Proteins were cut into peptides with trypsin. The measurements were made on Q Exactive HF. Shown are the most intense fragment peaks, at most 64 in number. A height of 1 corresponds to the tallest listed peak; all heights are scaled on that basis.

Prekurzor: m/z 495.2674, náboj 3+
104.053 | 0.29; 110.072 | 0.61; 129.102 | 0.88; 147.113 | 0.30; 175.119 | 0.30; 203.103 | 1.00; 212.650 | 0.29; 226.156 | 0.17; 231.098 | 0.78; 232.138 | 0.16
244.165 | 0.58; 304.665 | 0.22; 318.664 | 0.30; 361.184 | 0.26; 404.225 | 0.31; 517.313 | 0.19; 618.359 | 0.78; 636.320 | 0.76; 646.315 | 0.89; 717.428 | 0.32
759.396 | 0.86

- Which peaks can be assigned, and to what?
  104.05 imm M; 110.07 imm H; 175.12 y1; 232.14 y2; 318.66 b6²⁺; 404.23 y4; 517.31 y5; 618.36 y6; 636.32 b6; 717.43 y7

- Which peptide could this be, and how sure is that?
  LRDGGHMVTIATGR
How sure: confident, 99%

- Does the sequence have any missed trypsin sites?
  Cleavage was missed after R2, for a total of 1.